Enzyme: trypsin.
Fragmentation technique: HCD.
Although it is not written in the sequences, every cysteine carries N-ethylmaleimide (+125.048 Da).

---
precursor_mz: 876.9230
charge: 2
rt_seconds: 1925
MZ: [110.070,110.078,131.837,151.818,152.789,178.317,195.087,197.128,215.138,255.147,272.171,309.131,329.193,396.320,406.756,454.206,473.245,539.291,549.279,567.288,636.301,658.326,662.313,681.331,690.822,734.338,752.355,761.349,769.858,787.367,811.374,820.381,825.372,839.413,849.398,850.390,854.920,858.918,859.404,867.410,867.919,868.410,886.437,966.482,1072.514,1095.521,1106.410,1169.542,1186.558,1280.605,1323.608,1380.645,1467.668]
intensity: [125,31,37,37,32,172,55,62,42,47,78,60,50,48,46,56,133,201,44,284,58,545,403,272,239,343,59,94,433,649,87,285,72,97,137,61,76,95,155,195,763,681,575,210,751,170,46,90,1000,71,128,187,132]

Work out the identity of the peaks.
| m/z | ion |
|---|---|
| 272.171 | y2 |
| 329.193 | y3 |
| 473.245 | y5 |
| 658.326 | y7 |
| 787.367 | y8 |
| 886.437 | y9 |
| 1072.514 | y10 |
| 1186.558 | y11 |
| 1323.608 | y12 |
| 662.313 | y12^2 |
| 1380.645 | y13 |
| 690.822 | y13^2 |
| 1467.668 | y14 |
| 734.338 | y14^2 |
| 769.858 | y15^2 |
| 820.381 | y16^2 |
| 215.138 | b2 |
| 567.288 | b6 |
| 681.331 | b7 |
| 867.410 | b8 |
| 966.482 | b9 |
| 1095.521 | b10 |
| 1280.605 | b12 |
| 255.147 | y2-17 |
| 1169.542 | y11-17 |
| 761.349 | y15-17^2 |
| 811.374 | y16-18^2 |
| 197.128 | b2-18 |
| 549.279 | b6-18 |
| 849.398 | b8-18 |
| 850.390 | b8-17 |
| 539.291 | a6 |
| 839.413 | a8 |
| 867.919 | p-18^2 |
| 868.410 | p-17^2 |
| 195.087 | internal GH |
| 309.131 | internal GHN |
| 110.070 | Imm-H |

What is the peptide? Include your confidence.
LTASGHNWVEGQGSGPR [firm, 99%]

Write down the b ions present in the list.
b2, b6, b7, b8, b9, b10 and b12.

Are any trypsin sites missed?
None present.

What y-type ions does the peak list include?
y2, y3, y5, y7, y8, y9, y10, y11, y12, y13, y14, y15 and y16.

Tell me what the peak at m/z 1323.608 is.
The peak at m/z 1323.608 is y12: the last 12 residues (HNWVEGQGSGPR), charge 1+.